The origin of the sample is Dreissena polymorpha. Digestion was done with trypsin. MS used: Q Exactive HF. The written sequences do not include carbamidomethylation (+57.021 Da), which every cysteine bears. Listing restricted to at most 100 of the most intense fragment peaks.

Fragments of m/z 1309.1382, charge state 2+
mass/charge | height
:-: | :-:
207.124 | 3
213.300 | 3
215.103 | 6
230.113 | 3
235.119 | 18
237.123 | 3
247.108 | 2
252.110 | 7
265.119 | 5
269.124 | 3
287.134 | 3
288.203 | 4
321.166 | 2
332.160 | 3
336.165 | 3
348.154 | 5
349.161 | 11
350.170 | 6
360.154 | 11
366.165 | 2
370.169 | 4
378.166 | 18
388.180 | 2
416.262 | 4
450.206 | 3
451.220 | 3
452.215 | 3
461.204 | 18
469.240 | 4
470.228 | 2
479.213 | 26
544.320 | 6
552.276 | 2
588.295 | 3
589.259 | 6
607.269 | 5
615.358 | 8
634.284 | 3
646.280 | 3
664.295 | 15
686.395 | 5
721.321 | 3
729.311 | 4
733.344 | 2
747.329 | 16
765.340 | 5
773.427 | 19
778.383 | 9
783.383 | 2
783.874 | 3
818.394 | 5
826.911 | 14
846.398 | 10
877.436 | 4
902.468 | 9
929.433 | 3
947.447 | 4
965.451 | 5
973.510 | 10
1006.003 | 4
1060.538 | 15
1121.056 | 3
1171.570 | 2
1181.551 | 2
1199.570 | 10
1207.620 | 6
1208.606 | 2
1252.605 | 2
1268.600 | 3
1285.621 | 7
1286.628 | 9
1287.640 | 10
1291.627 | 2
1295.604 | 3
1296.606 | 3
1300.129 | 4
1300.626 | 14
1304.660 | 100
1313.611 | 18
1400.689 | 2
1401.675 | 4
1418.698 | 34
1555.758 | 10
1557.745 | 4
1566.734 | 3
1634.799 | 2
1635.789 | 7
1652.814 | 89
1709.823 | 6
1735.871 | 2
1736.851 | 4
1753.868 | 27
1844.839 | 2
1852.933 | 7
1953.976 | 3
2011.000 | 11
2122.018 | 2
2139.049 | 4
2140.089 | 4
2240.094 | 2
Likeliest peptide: [Acetyl]-ATYTQGTVTPHNPFSAESAAQQLR
Assignment confidence: 99%
Chemical formula: C113H173N33O39 | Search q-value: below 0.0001 | Organism: Dreissena polymorpha
What each peak is: 207.124 internal PH-CO; 215.103 b2; 230.113 internal TQ; 235.119 internal PH; 237.123 internal TY-CO; 247.108 internal TY-H2O; 252.110 internal HN; 265.119 internal TY; 269.124 internal TQG-H2O; 287.134 internal TQG; 288.203 y2; 332.160 internal PFS; 336.165 internal TPH; 348.154 internal TYT-H2O; 349.161 internal PHN; 350.170 a3; 360.154 b3-H2O; 366.165 internal TYT; 378.166 b3; 388.180 internal TQGT; 416.262 y3; 450.206 internal TPHN; 451.220 a4; 461.204 b4-H2O; 479.213 b4; 544.320 y4; 589.259 b5-H2O; 607.269 b5; 615.358 y5; 646.280 b6-H2O; 664.295 b6; 686.395 y6; 747.329 b7-H2O; 765.340 b7; 773.427 y7; 778.383 y14 2+; 818.394 y15-NH3 2+; 826.911 y15 2+; 846.398 b8-H2O; 877.436 y16 2+; 902.468 y8; 947.447 b9-H2O; 965.451 b9; 973.510 y9; 1006.003 y19 2+; 1060.538 y10; 1171.570 a11; 1181.551 b11-H2O; 1199.570 b11; 1252.605 y23 2+; 1285.621 a12; 1286.628 a12 isotope; 1287.640 y12-NH3; 1295.604 b12-H2O; 1296.606 b12-H2O isotope; 1300.129 parent-H2O 2+; 1300.626 parent-NH3 2+; 1304.660 y12; 1313.611 b12; 1400.689 y13-H2O; 1401.675 y13-NH3; 1418.698 y13; 1555.758 y14; 1557.745 b14; 1634.799 y15-H2O; 1635.789 y15-NH3; 1652.814 y15; 1736.851 y16-NH3; 1753.868 y16; 1844.839 b17; 1852.933 y17; 1953.976 y18; 2011.000 y19; 2122.018 y20-NH3; 2139.049 y20; 2240.094 y21